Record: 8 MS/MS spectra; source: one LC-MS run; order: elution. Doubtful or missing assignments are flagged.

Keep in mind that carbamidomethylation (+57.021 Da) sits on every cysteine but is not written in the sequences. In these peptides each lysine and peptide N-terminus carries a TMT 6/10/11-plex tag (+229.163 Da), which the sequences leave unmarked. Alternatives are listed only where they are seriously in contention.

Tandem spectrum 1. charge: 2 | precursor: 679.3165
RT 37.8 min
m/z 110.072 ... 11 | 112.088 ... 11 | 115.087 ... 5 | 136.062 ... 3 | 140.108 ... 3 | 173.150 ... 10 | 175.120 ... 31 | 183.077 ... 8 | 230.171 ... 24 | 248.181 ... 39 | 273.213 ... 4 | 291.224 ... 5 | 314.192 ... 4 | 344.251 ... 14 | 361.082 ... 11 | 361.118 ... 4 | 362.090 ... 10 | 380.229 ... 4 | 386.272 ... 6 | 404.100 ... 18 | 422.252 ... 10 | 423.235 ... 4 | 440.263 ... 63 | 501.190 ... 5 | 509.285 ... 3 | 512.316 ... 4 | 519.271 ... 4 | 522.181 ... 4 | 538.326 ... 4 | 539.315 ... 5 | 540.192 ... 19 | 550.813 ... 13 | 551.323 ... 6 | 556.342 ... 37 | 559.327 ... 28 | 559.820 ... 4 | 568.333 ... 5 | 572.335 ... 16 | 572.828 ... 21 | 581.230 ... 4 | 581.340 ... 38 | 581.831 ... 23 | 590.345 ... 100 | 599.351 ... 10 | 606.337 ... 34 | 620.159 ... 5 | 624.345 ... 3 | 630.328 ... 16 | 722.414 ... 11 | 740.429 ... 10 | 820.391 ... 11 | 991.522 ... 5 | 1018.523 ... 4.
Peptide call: RTS(ph)PS(ph)PPAR
Est. probability: 90%
Other contenders: RT(ph)SPS(ph)PPAR (5%)
Localization is not certain.
Chemical formula: C48[13C]4H91N16[15N]O21P2 | Theoretical neutral mass: 1356.6155 Da | Protein match: Coiled-coil domain-containing protein 177 (Ccdc177, Q3UHB8) | Residues: 207-215
Labelled peaks for the first candidate: [(112.09, "Imm-R-NH3"), (175.12, "y1"), (230.17, "cleaved tag"), (386.27, "b1"), (422.25, "y4-H2O"), (423.24, "y4-NH3"), (440.26, "y4"), (509.29, "y5-H3PO4"), (556.34, "b3-H3PO4"), (606.34, "y6-H3PO4"), (630.33, "p-H3PO4++"), (820.39, "b5-H3PO4")]

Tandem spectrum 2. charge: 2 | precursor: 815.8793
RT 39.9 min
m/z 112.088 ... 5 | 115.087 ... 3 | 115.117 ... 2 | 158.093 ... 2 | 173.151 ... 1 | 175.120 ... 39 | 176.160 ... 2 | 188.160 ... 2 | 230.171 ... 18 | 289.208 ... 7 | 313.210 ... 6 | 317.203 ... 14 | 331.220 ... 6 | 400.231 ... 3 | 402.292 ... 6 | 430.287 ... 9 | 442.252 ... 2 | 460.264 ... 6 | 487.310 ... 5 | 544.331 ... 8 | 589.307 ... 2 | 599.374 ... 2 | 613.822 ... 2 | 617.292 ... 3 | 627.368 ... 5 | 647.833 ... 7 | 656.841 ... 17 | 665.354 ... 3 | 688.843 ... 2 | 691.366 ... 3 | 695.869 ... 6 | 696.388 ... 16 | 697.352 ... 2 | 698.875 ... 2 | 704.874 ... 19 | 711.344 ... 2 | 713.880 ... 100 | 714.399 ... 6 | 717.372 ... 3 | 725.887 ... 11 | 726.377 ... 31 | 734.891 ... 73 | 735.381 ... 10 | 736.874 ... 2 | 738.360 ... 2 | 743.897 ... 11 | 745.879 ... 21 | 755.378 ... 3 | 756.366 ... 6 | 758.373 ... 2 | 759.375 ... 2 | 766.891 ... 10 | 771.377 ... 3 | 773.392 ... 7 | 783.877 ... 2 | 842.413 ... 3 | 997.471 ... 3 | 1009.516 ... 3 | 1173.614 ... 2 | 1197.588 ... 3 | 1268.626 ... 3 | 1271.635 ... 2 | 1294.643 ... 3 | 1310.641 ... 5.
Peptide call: SLGGM(ox)S(ph)PSEERR
Est. probability: 99%
Chemical formula: C59[13C]4H109N19[15N]O26PS | Theoretical neutral mass: 1629.7385 Da | Protein match: Unconventional myosin-IXa (Myo9a, Q8C170) | Residues: 1295-1306
Labelled peaks: [(112.09, "Imm-R-NH3"), (158.09, "y1-NH3"), (175.12, "y1"), (230.17, "cleaved tag"), (289.21, "a1"), (313.21, "y2-H2O"), (317.20, "b1"), (331.22, "y2"), (402.29, "a2"), (430.29, "b2"), (442.25, "y3-H2O"), (460.26, "y3"), (487.31, "b3"), (544.33, "b4"), (589.31, "y4"), (627.37, "b5-CH4SO"), (691.37, "b5"), (755.38, "y6-H2O"), (756.37, "y6-NH3"), (766.89, "p-H3PO4++"), (773.39, "y6"), (783.88, "p-CH4SO++"), (842.41, "y7-H3PO4")]

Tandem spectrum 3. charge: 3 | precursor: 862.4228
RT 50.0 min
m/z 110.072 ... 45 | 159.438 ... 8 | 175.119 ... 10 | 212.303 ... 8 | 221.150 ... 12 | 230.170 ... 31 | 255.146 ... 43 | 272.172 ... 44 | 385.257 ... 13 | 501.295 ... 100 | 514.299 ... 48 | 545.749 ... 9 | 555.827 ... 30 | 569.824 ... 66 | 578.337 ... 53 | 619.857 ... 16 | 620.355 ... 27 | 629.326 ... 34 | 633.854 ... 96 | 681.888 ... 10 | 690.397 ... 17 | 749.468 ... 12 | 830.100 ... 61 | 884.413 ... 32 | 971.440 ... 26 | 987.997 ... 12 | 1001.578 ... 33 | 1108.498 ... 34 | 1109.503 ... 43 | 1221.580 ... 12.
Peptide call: KQGGGDHQIHSAS(ph)DDEIPR
Est. probability: 90%
Other contenders: KQGGGDHQIHS(ph)ASDDEIPR (5%)
Localization is not certain.
Chemical formula: C99[13C]8H172N31[15N]2O39P | Theoretical neutral mass: 2584.2437 Da
Labelled peaks for the first candidate: [(110.07, "Imm-H"), (175.12, "y1"), (230.17, "cleaved tag"), (255.15, "y2-NH3"), (272.17, "y2"), (385.26, "y3"), (501.30, "b6++"), (514.30, "y4"), (569.82, "b7++"), (629.33, "y5"), (633.85, "b8++"), (681.89, "b9-NH3++"), (690.40, "b9++"), (884.41, "y8-H3PO4"), (971.44, "y9-H3PO4"), (1001.58, "b6"), (1108.50, "y10-H3PO4"), (1109.50, "y10-H3PO4 iso1"), (1221.58, "y11-H3PO4")]

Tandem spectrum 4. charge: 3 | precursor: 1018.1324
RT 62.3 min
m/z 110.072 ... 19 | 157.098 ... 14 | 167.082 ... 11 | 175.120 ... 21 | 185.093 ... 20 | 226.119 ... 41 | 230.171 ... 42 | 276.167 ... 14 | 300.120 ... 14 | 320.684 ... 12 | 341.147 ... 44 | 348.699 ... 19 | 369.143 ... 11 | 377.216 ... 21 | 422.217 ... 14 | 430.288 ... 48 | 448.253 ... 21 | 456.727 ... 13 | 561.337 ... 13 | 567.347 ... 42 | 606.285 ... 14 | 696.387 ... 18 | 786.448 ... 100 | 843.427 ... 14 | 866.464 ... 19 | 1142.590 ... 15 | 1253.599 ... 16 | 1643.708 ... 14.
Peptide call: SLHEM(ox)S(ph)PSDSSPSPQDATSPQLATTR
Est. probability: 75%
Other contenders: SLHEM(ox)SPSDSSPSPQDATS(ph)PQLATTR (10%)
Localization is not certain.
Protein match: Rho guanine nucleotide exchange factor TIAM1 (Tiam1, Q60610) | Residues: 1008-1033
Labelled peaks for the first candidate: [(110.07, "Imm-H"), (157.10, "int PS-CO"), (167.08, "int PS-H2O"), (175.12, "y1"), (185.09, "int PS"), (226.12, "int PQ"), (230.17, "cleaved tag"), (276.17, "y2"), (300.12, "int PSD"), (341.15, "int PQD"), (348.70, "b4++"), (377.22, "y3"), (422.22, "b5++"), (430.29, "b2"), (448.25, "y4"), (456.73, "b6-H3PO4++"), (561.34, "y5"), (567.35, "b3"), (606.29, "b9-H3PO4++"), (696.39, "b4"), (786.45, "y7"), (843.43, "b5"), (1142.59, "y11-H2O")]

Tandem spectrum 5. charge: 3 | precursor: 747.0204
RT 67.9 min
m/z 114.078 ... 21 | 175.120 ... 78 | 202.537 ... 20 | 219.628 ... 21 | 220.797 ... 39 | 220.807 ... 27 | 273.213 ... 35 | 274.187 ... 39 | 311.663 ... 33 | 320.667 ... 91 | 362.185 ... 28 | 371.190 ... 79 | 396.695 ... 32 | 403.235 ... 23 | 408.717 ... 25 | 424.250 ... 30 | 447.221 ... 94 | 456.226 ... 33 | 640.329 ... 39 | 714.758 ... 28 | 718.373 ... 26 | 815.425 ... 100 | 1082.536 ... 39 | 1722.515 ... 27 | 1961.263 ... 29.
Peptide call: GHSETST(ph)LSSQPSIDEVR
Est. probability: 35%
Other contenders: GHSETS(ph)TLSSQPSIDEVR (25%); GHSET(ph)STLSSQPSIDEVR (20%); GHSETSTLSS(ph)QPSIDEVR (5%)
Localization is not certain.
Labelled peaks for the first candidate: [(175.12, "y1"), (274.19, "y2"), (311.66, "b4-H2O++"), (320.67, "b4++"), (362.19, "b5-H2O++"), (371.19, "b5++"), (403.24, "y3"), (424.25, "b2"), (456.23, "b7-H3PO4++"), (640.33, "b4"), (718.37, "y6"), (815.43, "y7")]

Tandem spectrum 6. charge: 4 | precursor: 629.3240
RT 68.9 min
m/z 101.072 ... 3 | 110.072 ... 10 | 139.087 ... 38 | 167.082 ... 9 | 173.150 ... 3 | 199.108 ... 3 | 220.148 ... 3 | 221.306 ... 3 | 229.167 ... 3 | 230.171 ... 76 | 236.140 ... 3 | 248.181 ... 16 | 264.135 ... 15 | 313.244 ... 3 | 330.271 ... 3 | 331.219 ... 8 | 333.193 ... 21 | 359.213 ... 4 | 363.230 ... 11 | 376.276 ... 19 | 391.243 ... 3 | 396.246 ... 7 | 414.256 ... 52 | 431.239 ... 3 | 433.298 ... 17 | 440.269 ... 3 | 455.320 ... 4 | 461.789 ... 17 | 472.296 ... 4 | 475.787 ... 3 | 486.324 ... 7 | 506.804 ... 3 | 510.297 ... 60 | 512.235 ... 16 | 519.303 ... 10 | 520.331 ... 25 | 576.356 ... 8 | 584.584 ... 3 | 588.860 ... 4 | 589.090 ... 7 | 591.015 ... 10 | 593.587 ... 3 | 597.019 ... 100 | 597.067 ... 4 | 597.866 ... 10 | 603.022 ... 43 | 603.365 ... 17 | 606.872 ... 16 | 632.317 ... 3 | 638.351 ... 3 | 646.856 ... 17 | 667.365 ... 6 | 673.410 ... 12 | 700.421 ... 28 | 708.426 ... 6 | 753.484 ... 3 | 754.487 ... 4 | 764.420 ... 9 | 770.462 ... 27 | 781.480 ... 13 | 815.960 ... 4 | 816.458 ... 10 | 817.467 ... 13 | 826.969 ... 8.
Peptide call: TT(ph)PPTQKPPS(ph)PPM(ox)SGK
Est. probability: 98%
Chemical formula: C96[13C]12H181N22[15N]3O36P2S | Theoretical neutral mass: 2513.2611 Da | Protein match: Abl interactor 2 (Abi2, P62484) | Residues: 168-183
Labelled peaks: [(101.07, "Imm-Q"), (230.17, "cleaved tag"), (331.22, "b1"), (376.28, "y1"), (414.26, "b2-H3PO4"), (431.24, "y6++"), (433.30, "y2"), (512.24, "b2"), (520.33, "y3"), (597.87, "b7-H3PO4++"), (603.37, "y4-CH4SO"), (646.86, "b7++"), (667.37, "y4"), (700.42, "y5-CH4SO"), (764.42, "y5"), (781.48, "int PPTQK")]

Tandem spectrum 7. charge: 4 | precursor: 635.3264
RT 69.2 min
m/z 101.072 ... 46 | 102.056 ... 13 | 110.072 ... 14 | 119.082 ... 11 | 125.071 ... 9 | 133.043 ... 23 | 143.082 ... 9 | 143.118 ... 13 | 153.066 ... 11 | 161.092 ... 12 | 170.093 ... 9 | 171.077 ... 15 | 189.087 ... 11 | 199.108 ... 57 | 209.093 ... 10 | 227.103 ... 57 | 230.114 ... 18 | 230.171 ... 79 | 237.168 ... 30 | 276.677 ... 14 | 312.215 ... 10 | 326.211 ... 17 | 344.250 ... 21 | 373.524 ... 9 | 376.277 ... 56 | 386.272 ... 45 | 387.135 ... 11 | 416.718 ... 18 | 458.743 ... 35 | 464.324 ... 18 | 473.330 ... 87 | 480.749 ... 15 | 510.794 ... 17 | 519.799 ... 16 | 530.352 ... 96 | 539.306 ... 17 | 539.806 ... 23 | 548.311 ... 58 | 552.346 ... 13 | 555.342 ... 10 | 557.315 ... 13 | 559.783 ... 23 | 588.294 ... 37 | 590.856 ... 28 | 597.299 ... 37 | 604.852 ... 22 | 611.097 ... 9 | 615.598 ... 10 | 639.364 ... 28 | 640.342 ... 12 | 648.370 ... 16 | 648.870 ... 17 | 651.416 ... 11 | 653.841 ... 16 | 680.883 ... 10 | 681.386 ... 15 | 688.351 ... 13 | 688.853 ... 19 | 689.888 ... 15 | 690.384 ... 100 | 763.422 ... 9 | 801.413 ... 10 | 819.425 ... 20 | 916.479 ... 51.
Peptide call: RPS(ph)VTQGTGLSTQPECGPK
Est. probability: 98%
Chemical formula: C98[13C]8H179N28[15N]2O37PS | Theoretical neutral mass: 2537.2715 Da | Protein match: Non-lysosomal glucosylceramidase (Gba2, Q69ZF3) | Residues: 891-909
Labelled peaks: [(101.07, "Imm-Q"), (102.06, "Imm-E"), (133.04, "Imm-C(cam)"), (161.09, "int ST-CO"), (171.08, "int ST-H2O"), (189.09, "int ST"), (199.11, "int PE-CO"), (209.09, "int PE-H2O"), (227.10, "int PE"), (230.11, "int TQ"), (230.17, "cleaved tag"), (237.17, "y2++"), (276.68, "b3-H3PO4++"), (326.21, "b4-H3PO4++"), (376.28, "y1"), (386.27, "b1"), (387.14, "int PEC"), (416.72, "b5-H2O++"), (458.74, "y6++"), (473.33, "y2"), (480.75, "b6-H2O++"), (519.80, "b8-H3PO4++"), (530.35, "y3"), (548.31, "b9-H3PO4++"), (552.35, "b3-H3PO4"), (559.78, "b8-H2O++"), (588.29, "b9-H2O++"), (597.30, "b9++"), (604.85, "b10-H3PO4++"), (648.37, "b11-H3PO4++"), (648.87, "b11-H3PO4++ iso1"), (651.42, "b4-H3PO4"), (653.84, "b10++"), (688.35, "b11-H2O++"), (688.85, "b11-H2O++ iso1"), (690.38, "y4"), (801.41, "y5-H2O"), (819.43, "y5"), (916.48, "y6")]

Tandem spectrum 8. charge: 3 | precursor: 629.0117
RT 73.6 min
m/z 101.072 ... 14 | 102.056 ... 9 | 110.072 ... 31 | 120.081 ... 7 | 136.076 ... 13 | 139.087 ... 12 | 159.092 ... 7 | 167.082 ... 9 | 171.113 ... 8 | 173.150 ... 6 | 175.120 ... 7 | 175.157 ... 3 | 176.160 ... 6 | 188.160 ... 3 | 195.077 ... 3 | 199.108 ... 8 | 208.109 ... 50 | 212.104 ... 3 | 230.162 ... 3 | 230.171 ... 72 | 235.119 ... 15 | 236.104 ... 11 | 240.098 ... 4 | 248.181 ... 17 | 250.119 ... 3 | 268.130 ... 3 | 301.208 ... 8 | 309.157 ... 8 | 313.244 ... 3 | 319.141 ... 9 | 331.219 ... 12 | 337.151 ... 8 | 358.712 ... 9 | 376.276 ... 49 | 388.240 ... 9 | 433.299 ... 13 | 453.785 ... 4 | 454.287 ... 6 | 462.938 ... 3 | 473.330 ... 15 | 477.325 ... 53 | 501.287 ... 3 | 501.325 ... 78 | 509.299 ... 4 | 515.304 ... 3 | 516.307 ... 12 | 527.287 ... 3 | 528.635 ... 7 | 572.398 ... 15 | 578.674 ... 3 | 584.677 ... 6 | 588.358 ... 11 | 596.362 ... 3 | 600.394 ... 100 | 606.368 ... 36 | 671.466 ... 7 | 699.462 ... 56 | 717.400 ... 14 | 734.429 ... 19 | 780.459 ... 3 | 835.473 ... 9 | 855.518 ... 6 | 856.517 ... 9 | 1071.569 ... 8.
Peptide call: TGLVVSS(ph)PTQETK
Est. probability: 85%
Other contenders: TGLVVS(ph)SPTQETK (10%)
Localization is not certain.
Chemical formula: C73[13C]8H140N17[15N]2O29P | Theoretical neutral mass: 1884.0011 Da | Protein match: Transmembrane protein 19 (Tmem19, Q91W52) | Residues: 288-300
Labelled peaks for the first candidate: [(101.07, "Imm-Q"), (102.06, "Imm-E"), (171.11, "int GL"), (199.11, "int PT"), (230.16, "y2-H2O++"), (230.17, "cleaved tag"), (331.22, "b1"), (358.71, "y4-H2O++"), (376.28, "y1"), (388.24, "b2"), (473.33, "a3"), (477.33, "y2"), (501.33, "b3"), (572.40, "a4"), (588.36, "y3-H2O"), (600.39, "b4"), (606.37, "y3"), (671.47, "a5"), (699.46, "b5"), (717.40, "y4-NH3"), (734.43, "y4"), (835.47, "y5"), (855.52, "b7-H3PO4")]

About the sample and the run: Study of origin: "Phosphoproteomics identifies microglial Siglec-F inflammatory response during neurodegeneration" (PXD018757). Sample: Mus musculus. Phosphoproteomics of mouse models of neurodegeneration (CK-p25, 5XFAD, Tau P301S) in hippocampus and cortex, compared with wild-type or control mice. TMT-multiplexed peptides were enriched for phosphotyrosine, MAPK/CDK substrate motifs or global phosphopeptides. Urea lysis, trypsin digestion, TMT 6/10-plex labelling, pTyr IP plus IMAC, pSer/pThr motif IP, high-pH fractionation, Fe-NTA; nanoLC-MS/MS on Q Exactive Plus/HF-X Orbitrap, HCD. Conditions of this sample: method: TMT labelled, phosphopeptide enrichment, LC-MS/MS. Protease used: trypsin. Precursor fragmentation: HCD.